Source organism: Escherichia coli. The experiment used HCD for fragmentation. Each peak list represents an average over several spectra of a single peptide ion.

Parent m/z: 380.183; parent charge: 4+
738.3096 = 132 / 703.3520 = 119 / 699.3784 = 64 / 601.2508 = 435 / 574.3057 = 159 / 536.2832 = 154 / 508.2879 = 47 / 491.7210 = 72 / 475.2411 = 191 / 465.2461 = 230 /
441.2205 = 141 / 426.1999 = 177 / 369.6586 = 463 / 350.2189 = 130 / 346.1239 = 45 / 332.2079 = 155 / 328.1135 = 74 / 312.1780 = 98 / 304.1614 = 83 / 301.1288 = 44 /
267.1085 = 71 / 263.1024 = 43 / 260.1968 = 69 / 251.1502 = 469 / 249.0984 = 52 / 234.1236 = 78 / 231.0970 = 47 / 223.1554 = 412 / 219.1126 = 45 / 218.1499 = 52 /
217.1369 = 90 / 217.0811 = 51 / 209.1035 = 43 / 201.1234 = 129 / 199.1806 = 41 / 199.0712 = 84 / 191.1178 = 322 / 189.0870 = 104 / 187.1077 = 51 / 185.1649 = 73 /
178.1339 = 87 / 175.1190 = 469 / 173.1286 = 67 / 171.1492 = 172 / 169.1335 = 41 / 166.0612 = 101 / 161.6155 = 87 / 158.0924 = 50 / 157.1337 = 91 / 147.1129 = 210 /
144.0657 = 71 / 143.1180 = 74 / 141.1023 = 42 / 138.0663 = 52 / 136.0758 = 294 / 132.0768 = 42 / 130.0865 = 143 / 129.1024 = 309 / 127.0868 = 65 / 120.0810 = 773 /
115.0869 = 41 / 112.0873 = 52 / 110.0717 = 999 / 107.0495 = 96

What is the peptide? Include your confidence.
HIVDAMLHC(+57.02)HER
P(correct): 99%

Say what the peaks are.
175.1190 -> y1 | 304.1614 -> y2 | 441.2205 -> y3 | 601.2508 -> y4 | 301.1288 -> y4++ | 738.3096 -> y5 | 369.6586 -> y5++ | 426.1999 -> y6++ | 491.7210 -> y7++ | 251.1502 -> b2 | 350.2189 -> b3 | 465.2461 -> b4 | 536.2832 -> b5 | 158.0924 -> y1-NH3 | 332.2079 -> b3-H2O | 223.1554 -> a2 | 508.2879 -> a5 | 249.0984 -> internal HE-H2O | 267.1085 -> internal HE | 110.0717 -> imm. H | 112.0873 -> imm. R-NH3

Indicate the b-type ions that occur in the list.
b2, b3, b4 and b5.

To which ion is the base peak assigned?
For m/z 110.0717, the assignment is imm. H: the immonium ion of histidine.